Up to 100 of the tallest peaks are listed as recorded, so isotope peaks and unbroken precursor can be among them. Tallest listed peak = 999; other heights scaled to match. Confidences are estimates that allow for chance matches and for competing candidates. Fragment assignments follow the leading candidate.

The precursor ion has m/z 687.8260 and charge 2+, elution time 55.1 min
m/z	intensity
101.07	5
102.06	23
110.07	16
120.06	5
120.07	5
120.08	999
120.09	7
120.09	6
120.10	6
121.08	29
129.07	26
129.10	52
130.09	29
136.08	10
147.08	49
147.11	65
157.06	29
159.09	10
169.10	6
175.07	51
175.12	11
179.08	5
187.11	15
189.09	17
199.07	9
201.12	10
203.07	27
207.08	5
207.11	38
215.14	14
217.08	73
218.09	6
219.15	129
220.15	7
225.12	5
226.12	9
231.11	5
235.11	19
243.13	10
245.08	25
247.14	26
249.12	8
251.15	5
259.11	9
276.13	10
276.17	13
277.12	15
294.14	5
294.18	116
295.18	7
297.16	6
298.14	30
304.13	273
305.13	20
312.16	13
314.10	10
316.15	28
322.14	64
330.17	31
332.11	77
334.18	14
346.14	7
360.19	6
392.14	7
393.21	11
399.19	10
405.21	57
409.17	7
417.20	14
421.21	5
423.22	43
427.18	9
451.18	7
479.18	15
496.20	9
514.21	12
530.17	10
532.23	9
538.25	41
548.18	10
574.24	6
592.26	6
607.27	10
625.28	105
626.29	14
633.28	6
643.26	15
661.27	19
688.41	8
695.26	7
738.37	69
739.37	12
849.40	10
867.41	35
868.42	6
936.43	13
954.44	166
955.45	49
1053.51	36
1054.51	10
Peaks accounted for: immonium E at 102.06 | immonium F at 120.08 | y(1)-H2O at 129.10 | y(1)-NH3 at 130.09 | a(2) at 147.08 | y(1) at 147.11 | b(2)-H2O at 157.06 | VS-H2O internal at 169.10 | b(2) at 175.07 | VS internal at 187.11 | SE-CO internal at 189.09 | SE-H2O internal at 199.07 | IS internal at 201.12 | SD internal at 203.07 | SF-CO internal at 207.11 | EI-CO internal at 215.14 | SE internal at 217.08 | SE internal M+1 at 218.09 | FV-CO internal at 219.15 | FV-CO internal M+1 at 220.15 | EI-H2O internal at 225.12 | SF internal at 235.11 | EI internal at 243.13 | DE internal at 245.08 | FV internal at 247.14 | EF-CO internal at 249.12 | EF-H2O internal at 259.11 | y(2)-H2O at 276.17 | EF internal at 277.12 | a(3) at 294.14 | y(2) at 294.18 | y(2) M+1 at 295.18 | VSE-H2O internal at 298.14 | b(3)-H2O at 304.13 | b(3)-H2O M+1 at 305.13 | SEI-H2O internal at 312.16 | SDE-H2O internal at 314.10 | VSE internal at 316.15 | b(3) at 322.14 | SEI internal at 330.17 | SDE internal at 332.11 | SFV internal at 334.18 | DEF internal at 392.14 | a(4) at 393.21 | y(3)-H2O at 405.21 | SEIS internal at 417.20 | b(4) at 421.21 | y(3) at 423.22 | SDEF internal at 479.18 | y(4) at 538.25 | y(5)-H2O at 607.27 | y(5) at 625.28 | y(5) M+1 at 626.29 | y(6) at 738.37 | y(6) M+1 at 739.37 | y(7)-H2O at 849.40 | y(7) at 867.41 | y(7) M+1 at 868.42 | y(8)-H2O at 936.43 | y(8) at 954.44 | y(8) M+1 at 955.45 | y(9) at 1053.51 | y(9) M+1 at 1054.51
Peptide matches:
1. SSFVSEISDEFK (confidence 0.99)
Modified residues: none
Elemental formula: C61H91N13O23
Explained intensity: 90%
Bonds covered: 10 of 11
Organism: Homo sapiens
Observed mass: 1373.637 Da

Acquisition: The biological source of the sample is Homo sapiens. Sample conditions: clinical group: histologically normal; time: adult; material: monocytes; extract: basic reversed-phase peptide fractionation; method: basic reversed-phase fractionation, LTQ Orbitrap Velos; fraction: 16. Ions fragmented via HCD.